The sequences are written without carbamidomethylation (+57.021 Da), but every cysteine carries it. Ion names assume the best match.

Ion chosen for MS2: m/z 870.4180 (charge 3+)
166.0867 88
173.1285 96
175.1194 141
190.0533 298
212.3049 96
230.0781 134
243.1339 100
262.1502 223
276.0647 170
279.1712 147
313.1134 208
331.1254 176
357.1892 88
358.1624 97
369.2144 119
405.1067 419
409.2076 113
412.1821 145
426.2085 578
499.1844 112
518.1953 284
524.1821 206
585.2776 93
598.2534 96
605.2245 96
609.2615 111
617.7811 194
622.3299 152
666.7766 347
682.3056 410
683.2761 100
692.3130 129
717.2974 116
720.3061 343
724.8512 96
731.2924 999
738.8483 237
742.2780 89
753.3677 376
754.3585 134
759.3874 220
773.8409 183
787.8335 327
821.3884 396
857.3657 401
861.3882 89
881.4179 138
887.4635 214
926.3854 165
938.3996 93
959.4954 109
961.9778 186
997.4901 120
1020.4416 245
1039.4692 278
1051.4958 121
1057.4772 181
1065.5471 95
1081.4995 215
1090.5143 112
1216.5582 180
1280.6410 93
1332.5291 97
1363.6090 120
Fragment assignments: {"y1 +R": 175.1194, "y2 +S": 262.1502, "y5 +HAD": 585.2776, "y7 +PA": 753.3677, "y8 +Q": 881.4179, "y10 +AI": 1065.5471, "y12 +SQ": 1280.6410, "y18++": 961.9778, "y19++ +A": 997.4901, "b1 +(ac)-M(ox)": 190.0533, "b4-H2O": 499.1844, "b5-H2O": 598.2534, "b10-H2O": 1051.4958}
Top hit: (ac)-M(ox)EPTVAPGEVLM(ox)SQAIQPAHADSR
Estimated confidence: 90%
Precursor error: +2.3 ppm | Explained intensity: 17% | Bond coverage: 10 of 23 | Species: Rattus norvegicus | Measured neutral mass: 2608.232 Da | Order not fixed by the main ion series: E2-V5, P7-M12, S13-Q14, A15-I16, P18-A19, H20-D22

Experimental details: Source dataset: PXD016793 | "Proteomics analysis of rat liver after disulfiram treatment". Species: Rattus norvegicus. Sample conditions: strain: Sprague-Dawley; material: liver; treatment: none (standard diet alone); dose: 0 mg/kg body weight; medium: standard diet; time: 12 weeks. Proteolytic enzyme: trypsin. Instrument: Q Exactive; fragmentation: HCD.